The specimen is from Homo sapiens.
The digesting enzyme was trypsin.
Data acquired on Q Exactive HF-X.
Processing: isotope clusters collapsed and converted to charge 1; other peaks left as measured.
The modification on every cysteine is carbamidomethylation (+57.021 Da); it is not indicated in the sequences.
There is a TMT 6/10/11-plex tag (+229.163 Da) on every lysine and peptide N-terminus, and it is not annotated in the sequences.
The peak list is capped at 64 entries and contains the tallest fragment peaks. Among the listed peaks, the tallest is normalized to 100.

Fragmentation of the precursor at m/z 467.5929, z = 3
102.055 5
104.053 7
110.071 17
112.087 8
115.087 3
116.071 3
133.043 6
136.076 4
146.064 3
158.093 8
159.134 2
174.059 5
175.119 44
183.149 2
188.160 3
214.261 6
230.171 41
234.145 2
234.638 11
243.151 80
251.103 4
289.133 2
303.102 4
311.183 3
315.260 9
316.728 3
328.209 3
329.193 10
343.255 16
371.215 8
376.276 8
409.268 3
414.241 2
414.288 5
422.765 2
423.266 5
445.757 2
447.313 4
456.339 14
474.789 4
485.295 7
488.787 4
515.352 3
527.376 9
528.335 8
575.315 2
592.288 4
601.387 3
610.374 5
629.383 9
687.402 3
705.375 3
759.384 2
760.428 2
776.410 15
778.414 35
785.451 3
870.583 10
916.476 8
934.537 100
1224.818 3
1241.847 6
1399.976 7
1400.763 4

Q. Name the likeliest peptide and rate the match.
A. ILACNDPGRR - very strong

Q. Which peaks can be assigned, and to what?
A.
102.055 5 n/a
104.053 7 n/a
110.071 17 n/a
112.087 8 immonium R-NH3
115.087 3 n/a
116.071 3 n/a
133.043 6 immonium C(cam)
136.076 4 n/a
146.064 3 n/a
158.093 8 y1-NH3
159.134 2 n/a
174.059 5 n/a
175.119 44 y1
183.149 2 n/a
188.160 3 n/a
214.261 6 n/a
230.171 41 cleaved tag
234.145 2 n/a
234.638 11 y4-NH3++
243.151 80 y4++
251.103 4 n/a
289.133 2 n/a
303.102 4 n/a
311.183 3 int. PGR
315.260 9 a1
316.728 3 n/a
328.209 3 n/a
329.193 10 n/a
343.255 16 b1
371.215 8 y3-NH3
376.276 8 n/a
409.268 3 n/a
414.241 2 n/a
414.288 5 n/a
422.765 2 n/a
423.266 5 n/a
445.757 2 n/a
447.313 4 n/a
456.339 14 b2
474.789 4 n/a
485.295 7 y4
488.787 4 n/a
515.352 3 n/a
527.376 9 b3
528.335 8 n/a
575.315 2 n/a
592.288 4 n/a
601.387 3 n/a
610.374 5 n/a
629.383 9 n/a
687.402 3 b4
705.375 3 n/a
759.384 2 n/a
760.428 2 n/a
776.410 15 n/a
778.414 35 n/a
785.451 3 n/a
870.583 10 n/a
916.476 8 b6
934.537 100 n/a
1224.818 3 n/a
1241.847 6 n/a
1399.976 7 n/a
1400.763 4 precursor